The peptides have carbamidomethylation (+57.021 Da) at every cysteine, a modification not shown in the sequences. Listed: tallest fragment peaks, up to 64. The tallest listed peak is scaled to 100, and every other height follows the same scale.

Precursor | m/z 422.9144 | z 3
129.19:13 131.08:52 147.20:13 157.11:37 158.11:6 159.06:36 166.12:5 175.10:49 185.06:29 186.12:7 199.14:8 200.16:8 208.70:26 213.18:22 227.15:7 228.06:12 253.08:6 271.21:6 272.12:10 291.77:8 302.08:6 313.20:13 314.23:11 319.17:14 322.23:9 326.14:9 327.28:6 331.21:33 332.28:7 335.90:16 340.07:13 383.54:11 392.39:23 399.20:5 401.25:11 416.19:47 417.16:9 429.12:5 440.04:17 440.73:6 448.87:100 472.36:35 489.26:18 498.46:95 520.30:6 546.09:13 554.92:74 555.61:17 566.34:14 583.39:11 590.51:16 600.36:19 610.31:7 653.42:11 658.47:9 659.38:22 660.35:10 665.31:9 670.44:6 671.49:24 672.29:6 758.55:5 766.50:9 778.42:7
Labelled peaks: a2 (131.08), y1-18 (157.11), b2 (159.06), y2(2+) (166.12), y1 (175.10), b3 (272.12), y2-18 (313.20), y2 (331.21), y5(2+) (335.90), y6(2+) (392.39), y3-17 (429.12), y7(2+) (448.87), y8(2+) (498.46), y9(2+) (554.92), y4-17 (566.34), y4 (583.39), y10(2+) (590.51), y5 (670.44)
Assignment: SALVIISHDRR, 0.99
Molecular formula: C54H95N19O16; Theoretical neutral mass: 1265.7204 Da; Error: +0.8 ppm; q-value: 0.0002; Order taken from the database: H8-D9

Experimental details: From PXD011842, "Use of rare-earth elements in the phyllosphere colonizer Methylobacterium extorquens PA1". The analysed material came from Methylorubrum extorquens PA1. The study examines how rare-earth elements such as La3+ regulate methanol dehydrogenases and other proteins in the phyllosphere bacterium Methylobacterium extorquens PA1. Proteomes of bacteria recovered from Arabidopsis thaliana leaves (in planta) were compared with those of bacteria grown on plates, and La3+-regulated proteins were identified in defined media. Conditions of this sample: strain: PA1; material: bacterial cells. Proteins were digested with trypsin. Spectra from Orbitrap Fusion, fragmentation method HCD. Expect fragment mass errors of up to 0.5 m/z.